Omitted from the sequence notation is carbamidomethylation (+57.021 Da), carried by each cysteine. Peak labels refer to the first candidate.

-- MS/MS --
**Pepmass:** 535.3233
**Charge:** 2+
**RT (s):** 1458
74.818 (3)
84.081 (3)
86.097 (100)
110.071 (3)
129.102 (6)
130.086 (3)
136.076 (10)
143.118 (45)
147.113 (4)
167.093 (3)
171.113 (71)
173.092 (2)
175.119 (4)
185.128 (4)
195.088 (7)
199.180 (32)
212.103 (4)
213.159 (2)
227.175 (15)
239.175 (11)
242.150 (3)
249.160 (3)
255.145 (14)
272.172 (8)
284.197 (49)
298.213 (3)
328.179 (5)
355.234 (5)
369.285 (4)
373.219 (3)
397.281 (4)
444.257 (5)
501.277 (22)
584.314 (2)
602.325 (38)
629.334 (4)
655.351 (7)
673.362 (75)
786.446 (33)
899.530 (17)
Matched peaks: y1 at 175.119 | y2 at 272.172 | y3 at 373.219 | y4 at 444.257 | y5 at 501.277 | y6 at 602.325 | y7 at 673.362 | y8 at 786.446 | y9 at 899.530 | b2 at 171.113 | b3 at 284.197 | b4 at 397.281 | y2-NH3 at 255.145 | y6-H2O at 584.314 | y7-H2O at 655.351 | y7-H2O++ at 328.179 | a2 at 143.118 | a4 at 369.285 | internal AT at 173.092 | internal IA at 185.128 | internal LI-CO at 199.180 | internal VL at 213.159 | internal LI at 227.175 | internal LIA at 298.213 | immonium L/I at 86.097
Candidate: AVLIATGATPR (confidence 0.99)
Modified residues: none; Calculated mass: 1068.6291 Da; Error: +2.7 ppm; Share of listed intensity explained: 89%; Backbone bonds with an ion: 9 of 10; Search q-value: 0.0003; Neutral mass: 1068.632 Da

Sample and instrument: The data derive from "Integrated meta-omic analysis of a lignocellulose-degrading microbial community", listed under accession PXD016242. Enzyme used for proteolysis: trypsin. Data were collected with HCD fragmentation on Q Exactive.